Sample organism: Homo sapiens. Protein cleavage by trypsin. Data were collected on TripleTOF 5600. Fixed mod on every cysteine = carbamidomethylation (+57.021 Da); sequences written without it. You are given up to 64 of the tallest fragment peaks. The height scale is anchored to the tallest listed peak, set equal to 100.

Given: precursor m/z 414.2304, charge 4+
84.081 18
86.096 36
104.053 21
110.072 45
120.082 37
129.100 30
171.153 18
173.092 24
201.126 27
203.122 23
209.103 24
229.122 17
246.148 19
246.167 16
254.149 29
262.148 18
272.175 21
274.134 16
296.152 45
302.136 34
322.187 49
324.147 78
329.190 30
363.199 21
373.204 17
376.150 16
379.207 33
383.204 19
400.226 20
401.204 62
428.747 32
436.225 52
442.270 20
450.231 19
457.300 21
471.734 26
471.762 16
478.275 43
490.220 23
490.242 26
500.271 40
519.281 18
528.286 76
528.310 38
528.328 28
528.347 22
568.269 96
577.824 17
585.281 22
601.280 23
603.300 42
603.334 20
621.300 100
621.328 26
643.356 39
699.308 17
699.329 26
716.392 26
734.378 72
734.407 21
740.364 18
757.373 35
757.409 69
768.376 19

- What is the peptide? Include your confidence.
  #1 VTAEVVLAHLGGGSTSR - very high

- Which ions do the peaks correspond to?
  imm. L/I (86.096) | imm. H (110.072) | b2 (201.126) | b3-H2O (254.149) | y2 (262.148) | int TAE (302.136) | int LAH (322.187) | y3 (363.199) | int AHLG (379.207) | b4 (401.204) | y9++ (436.225) | y4 (450.231) | y10++ (471.734) | y5-NH3 (490.220) | b5 (500.271) | y11-H2O++ (519.281) | y11++ (528.286) | y12++ (577.824) | y7 (621.300) | y8 (734.378)

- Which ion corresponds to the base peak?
  The ion y7 gives the peak at m/z 621.300; it corresponds to the last 7 residues (GGGSTSR), charge 1+.

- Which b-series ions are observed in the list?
  b2, b4 and b5.

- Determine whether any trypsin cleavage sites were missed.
  No, none.

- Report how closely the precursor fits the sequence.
  Compared with the calculated m/z (414.2284), the error amounts to +4.8 ppm.